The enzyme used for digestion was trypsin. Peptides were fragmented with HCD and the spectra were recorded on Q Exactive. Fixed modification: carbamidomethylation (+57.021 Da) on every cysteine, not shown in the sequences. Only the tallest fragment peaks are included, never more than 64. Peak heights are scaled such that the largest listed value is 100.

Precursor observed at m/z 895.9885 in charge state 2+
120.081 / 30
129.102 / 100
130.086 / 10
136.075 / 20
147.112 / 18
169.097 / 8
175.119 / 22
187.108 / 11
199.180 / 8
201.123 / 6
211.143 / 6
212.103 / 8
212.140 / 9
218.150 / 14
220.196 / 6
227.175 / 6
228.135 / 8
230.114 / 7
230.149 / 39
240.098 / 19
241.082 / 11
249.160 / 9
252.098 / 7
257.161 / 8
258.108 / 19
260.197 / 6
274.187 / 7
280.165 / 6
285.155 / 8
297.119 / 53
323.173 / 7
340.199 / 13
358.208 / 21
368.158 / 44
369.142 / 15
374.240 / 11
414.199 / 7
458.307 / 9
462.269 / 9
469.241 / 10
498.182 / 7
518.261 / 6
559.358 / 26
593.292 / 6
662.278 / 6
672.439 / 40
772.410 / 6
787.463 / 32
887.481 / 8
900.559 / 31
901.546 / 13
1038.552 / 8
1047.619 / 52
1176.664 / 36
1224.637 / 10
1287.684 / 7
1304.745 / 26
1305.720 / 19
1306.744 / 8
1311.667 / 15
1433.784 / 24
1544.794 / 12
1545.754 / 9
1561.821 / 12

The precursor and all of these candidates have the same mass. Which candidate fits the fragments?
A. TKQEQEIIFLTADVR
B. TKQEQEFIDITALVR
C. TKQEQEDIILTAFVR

B, namely TKQEQEFIDITALVR.

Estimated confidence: 0.99
What each peak is: 1047.619 (y9), 672.439 (y6), 230.149 (b2), 1176.664 (y10), 787.463 (y7), 900.559 (y8), 120.081 (F immonium), 559.358 (y5), 175.119 (y1), 358.208 (b3), 258.108 (int QE), 240.098 (int QE-18), 340.199 (b3-18), 1561.821 (y13), 1544.794 (y13-17), 469.241 (b4-18), 458.307 (y4), 212.140 (b2-18), 257.161 (y2-17), 887.481 (p-17(2+)), 274.187 (y2), 230.114 (int QE-28), 1287.684 (y11-17), 772.410 (y13-18(2+)), 518.261 (int QEFI)